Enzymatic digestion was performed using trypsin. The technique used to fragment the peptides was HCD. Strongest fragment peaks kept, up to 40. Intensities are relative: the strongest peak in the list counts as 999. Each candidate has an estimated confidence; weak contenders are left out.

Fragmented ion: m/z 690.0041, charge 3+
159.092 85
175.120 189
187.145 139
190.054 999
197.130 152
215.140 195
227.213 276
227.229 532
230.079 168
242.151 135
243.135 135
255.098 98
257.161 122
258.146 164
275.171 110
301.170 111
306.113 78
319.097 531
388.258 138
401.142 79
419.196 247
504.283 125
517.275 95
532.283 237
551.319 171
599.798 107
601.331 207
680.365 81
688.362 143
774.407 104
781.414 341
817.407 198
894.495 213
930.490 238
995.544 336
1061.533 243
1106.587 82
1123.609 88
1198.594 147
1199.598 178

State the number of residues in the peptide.
Residues: 17.

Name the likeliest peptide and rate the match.
#1 (+42.01)-M(+15.99)ELNDGNLQTLTEYLQK - 99%

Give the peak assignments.
275.17 y2 | 388.26 y3 | 551.32 y4 | 680.37 y5 | 781.41 y6 | 894.50 y7 | 995.54 y8 | 1123.61 y9 | 190.05 b1 | 319.10 b2 | 257.16 y2-H2O | 258.15 y2-NH3 | 1106.59 y9-NH3 | 255.10 b2-CH4SO | 230.08 ND internal | 242.15 LQ internal | 243.14 EL internal | 401.14 NDGN internal
Probably mixed in: ITGM(+15.99)LLEIDNSELLHMLESPESLR, 4+, precursor 689.85. Ions: 175.12 y1 | 215.14 b2 | 419.20 b4 | 532.28 b5 | 601.33 y5 | 688.36 y6 | 774.41 b7 | 817.41 y7 | 930.49 y8 | 1061.53 y9 | 1198.59 y10